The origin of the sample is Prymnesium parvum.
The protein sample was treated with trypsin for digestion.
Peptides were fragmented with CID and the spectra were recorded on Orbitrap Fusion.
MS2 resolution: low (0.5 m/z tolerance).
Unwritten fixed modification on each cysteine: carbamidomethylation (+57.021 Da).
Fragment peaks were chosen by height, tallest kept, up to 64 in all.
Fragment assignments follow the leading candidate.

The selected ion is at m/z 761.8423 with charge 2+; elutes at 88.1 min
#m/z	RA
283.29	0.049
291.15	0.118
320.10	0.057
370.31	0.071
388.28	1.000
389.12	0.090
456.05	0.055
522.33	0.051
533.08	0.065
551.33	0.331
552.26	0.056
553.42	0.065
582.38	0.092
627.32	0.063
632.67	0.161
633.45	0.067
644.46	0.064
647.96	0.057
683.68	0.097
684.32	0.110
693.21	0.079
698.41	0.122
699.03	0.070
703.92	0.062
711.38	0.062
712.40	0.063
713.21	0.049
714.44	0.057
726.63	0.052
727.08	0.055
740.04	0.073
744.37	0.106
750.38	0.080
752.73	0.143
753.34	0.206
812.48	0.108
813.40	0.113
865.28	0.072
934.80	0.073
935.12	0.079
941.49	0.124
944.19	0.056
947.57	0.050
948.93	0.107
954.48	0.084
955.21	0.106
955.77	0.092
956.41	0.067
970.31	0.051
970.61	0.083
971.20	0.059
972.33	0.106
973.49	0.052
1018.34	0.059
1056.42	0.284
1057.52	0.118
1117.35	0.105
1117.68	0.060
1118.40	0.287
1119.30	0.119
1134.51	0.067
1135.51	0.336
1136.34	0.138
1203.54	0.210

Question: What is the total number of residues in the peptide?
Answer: The peptide is 13 residues long.

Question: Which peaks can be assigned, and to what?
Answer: 291.15 -> y3 +SGK | 388.28 -> y4 +P | 551.33 -> y5 +Y | 698.41 -> y6 +F | 812.48 -> y7 +N | 941.49 -> y8 +E | 1056.42 -> y9 +D | 1203.54 -> y10 +F | 712.40 -> y12^2 +GY | 320.10 -> b3 +VGY | 582.38 -> b5 +FD | 711.38 -> b6 +E | 972.33 -> b8 +NF | 1135.51 -> b9 +Y | 370.31 -> y4-18 | 954.48 -> b8-18 | 1118.40 -> b9-17 | 752.73 -> p-18^2 | 389.12 -> y4 isotope | 552.26 -> y5 isotope | 973.49 -> b8 isotope | 1057.52 -> y9 isotope | 1119.30 -> b9-17 isotope | 1136.34 -> b9 isotope

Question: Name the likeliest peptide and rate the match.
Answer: VGYFDENFYPSGK
Confidence: 99%
Other contenders: none close

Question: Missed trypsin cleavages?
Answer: No, none.

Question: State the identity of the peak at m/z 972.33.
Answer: For m/z 972.33, the assignment is b8: the first 8 residues (VGYFDENF), charge 1+.

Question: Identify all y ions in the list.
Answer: y3, y4, y5, y6, y7, y8, y9, y10 and y12.